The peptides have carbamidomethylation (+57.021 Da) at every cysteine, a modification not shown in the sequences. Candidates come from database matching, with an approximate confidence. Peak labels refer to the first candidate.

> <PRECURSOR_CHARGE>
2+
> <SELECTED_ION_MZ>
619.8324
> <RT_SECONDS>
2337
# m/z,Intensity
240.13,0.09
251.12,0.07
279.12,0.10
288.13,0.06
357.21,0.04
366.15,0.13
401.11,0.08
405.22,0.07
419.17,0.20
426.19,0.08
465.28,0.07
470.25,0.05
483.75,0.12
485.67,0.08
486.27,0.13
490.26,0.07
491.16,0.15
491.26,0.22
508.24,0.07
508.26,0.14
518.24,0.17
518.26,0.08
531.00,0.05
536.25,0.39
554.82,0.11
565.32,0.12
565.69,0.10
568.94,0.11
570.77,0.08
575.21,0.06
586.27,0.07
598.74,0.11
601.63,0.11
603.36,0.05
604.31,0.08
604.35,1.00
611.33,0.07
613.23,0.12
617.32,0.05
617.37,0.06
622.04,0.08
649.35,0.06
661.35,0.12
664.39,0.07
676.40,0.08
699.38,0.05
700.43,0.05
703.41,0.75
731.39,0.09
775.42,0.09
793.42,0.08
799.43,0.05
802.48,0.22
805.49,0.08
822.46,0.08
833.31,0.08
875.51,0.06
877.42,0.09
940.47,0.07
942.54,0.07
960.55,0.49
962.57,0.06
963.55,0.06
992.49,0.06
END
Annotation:
| m/z | ion |
|---|---|
| 491.26 | y5+ |
| 604.35 | y6+ |
| 703.41 | y7+ |
| 802.48 | y8+ |
| 960.55 | y10+ |
| 279.12 | b2+ |
| 366.15 | b3+ |
| 536.25 | b5+ |
| 942.54 | y10-H2O+ |
| 419.17 | b4-H2O+ |
| 518.24 | b5-H2O+ |
| 617.32 | b6-H2O+ |
| 251.12 | a2+ |
| 508.26 | a5+ |
Possible sequences:
#1 MFSAVVLASASR [confident]
Precursor mass error: +1.1 ppm
Protein's organism: Caulobacter vibrioides
Precursor neutral mass: 1237.650 Da
Residues the ladder does not order: M1-F2, A8-R12

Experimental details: The sample derives from Caulobacter vibrioides NA1000. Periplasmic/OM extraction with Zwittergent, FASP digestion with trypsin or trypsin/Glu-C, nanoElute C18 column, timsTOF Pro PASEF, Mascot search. Sample details: strain: NA1000; medium: PYE. Peptides were generated by digestion with trypsin. Acquisition instrument: timsTOF Pro.